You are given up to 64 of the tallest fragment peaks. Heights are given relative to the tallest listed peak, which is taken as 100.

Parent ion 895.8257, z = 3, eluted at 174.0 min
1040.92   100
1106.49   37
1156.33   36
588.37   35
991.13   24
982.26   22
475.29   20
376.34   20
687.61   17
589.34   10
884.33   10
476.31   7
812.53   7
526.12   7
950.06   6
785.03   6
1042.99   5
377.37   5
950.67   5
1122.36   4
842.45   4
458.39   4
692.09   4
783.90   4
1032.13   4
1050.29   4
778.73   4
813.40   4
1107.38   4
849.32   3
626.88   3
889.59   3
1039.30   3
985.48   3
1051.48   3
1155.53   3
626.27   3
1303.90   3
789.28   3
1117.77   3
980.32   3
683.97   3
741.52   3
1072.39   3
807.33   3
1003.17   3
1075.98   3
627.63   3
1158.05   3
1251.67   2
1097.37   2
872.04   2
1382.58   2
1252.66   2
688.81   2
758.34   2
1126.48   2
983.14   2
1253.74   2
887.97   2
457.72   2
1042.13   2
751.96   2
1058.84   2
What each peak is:
376.34	y1
377.37	y1 13C
475.29	y2
476.31	y2 13C
588.37	y3
589.34	y3 13C
687.61	y4
692.09	b12^2
741.52	b5
785.03	b13^2
812.53	b6
813.40	b6 13C
842.45	b14^2
991.13	b17-H2O^2
1040.92	b18-H2O^2
1106.49	b19^2
1117.77	y8
1251.67	b11
1252.66	b11 13C
1303.90	y9
Proposed peptides:
  [TMT6plex]-DLPEGAPAAAEMWDLTTVLVK[TMT6plex] (0.99)
Formula: C116[13C]8H199N25[15N]2O36S; Matched intensity: 62%; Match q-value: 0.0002; From protein: Uncharacterized protein (PAPYR_154, A0ABQ8UZY8); Protein positions: 921-941

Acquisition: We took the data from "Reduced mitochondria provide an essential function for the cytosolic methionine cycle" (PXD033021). The sample was sourced from Paratrimastix pyriformis. Sample details: material: cells; tmt channels: differential centrifugation subcellular fractions (LOPIT). Digestion was done with trypsin. Fragmentation: CID; instrument: Orbitrap Fusion. MS2 resolution: low (0.5 m/z tolerance).